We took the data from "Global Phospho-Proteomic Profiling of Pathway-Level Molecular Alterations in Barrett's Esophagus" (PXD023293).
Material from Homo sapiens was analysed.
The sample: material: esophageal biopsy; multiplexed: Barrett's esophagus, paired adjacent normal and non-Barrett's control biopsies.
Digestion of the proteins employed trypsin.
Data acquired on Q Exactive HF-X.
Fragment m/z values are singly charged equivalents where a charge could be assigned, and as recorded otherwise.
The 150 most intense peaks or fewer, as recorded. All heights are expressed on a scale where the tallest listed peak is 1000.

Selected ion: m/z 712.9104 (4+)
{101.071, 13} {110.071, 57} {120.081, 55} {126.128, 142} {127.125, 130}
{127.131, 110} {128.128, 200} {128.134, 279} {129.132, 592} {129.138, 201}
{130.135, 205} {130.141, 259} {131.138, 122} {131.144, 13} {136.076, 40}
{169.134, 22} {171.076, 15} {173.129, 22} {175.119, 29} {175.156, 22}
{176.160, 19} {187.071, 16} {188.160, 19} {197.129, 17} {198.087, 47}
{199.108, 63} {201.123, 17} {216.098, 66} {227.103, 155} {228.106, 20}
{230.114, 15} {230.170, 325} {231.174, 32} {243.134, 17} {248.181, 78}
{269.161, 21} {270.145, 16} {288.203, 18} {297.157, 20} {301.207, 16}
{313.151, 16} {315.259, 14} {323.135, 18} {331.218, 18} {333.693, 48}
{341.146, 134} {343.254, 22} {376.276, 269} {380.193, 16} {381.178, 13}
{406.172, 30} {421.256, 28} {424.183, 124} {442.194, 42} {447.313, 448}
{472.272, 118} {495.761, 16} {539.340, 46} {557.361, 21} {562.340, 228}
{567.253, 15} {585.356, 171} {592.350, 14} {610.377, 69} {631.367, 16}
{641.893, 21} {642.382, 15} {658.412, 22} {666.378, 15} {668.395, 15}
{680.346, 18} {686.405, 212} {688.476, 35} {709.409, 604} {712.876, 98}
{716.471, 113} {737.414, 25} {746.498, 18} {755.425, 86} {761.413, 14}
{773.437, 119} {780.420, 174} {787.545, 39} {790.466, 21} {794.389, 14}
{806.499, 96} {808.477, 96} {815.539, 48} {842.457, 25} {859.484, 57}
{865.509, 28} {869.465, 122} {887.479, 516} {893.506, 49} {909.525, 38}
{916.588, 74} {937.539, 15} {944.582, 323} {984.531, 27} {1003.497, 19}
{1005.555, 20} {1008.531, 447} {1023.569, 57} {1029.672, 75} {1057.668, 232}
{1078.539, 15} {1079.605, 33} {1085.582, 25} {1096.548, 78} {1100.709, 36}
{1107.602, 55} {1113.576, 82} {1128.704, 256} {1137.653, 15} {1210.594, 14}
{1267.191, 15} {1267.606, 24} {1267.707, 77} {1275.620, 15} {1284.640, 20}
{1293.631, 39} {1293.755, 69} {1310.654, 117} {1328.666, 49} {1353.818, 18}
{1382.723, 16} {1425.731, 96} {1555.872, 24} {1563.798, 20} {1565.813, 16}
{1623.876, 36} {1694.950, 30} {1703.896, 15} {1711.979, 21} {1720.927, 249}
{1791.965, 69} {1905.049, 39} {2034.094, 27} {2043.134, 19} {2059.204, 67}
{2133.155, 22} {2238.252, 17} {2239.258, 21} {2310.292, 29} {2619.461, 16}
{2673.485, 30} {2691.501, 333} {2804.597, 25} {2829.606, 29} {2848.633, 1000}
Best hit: (+229.16)-K(+229.16)EVELAPGASDRVTMPVAYK(+229.16)
Match probability: 0.99
Modified residues: a TMT 6/10/11-plex tag on the N-terminus, a TMT 6/10/11-plex tag on K1 and a TMT 6/10/11-plex tag on K20
Formula: C119[13C]12H217N28[15N]3O36S
Precursor error: -0.4 ppm
Bond coverage: 15 of 19
Neutral mass: 2847.612 Da
Residues the ladder does not order: K1-E2, S10-D11, V13-T14, P16-V17
Labelled peaks: 126.128 tag reporter; 127.125 tag reporter; 127.131 tag reporter; 128.128 tag reporter; 128.134 tag reporter; 129.132 tag reporter; 129.138 tag reporter; 130.135 tag reporter; 130.141 tag reporter; 131.138 tag reporter; 131.144 tag reporter; 136.076 imm. Y; 198.087 int. GAS-H2O; 216.098 int. GAS; 230.170 tag ion; 231.174 tag ion isotope; 297.157 int. APGA; 313.151 int. PGAS; 376.276 y1; 539.340 y2; 610.377 y3; 641.893 b8++; 688.476 a2; 716.471 b2; 787.545 a3; 806.499 y5; 815.539 b3; 887.479 y15-H2O++; 916.588 a4; 937.539 y6; 944.582 b4; 1029.672 a5; 1057.668 b5; 1100.709 a6; 1128.704 b6; 1137.653 y8; 1293.755 y9; 1353.818 b9; 1555.872 b11; 1623.876 y13; 1694.950 b12-NH3; 1703.896 y14-NH3; 1711.979 b12; 1720.927 y14; 1791.965 y15; 1905.049 y16; 2034.094 y17; 2043.134 b15; 2133.155 y18; 2310.292 b18; 2848.633 precursor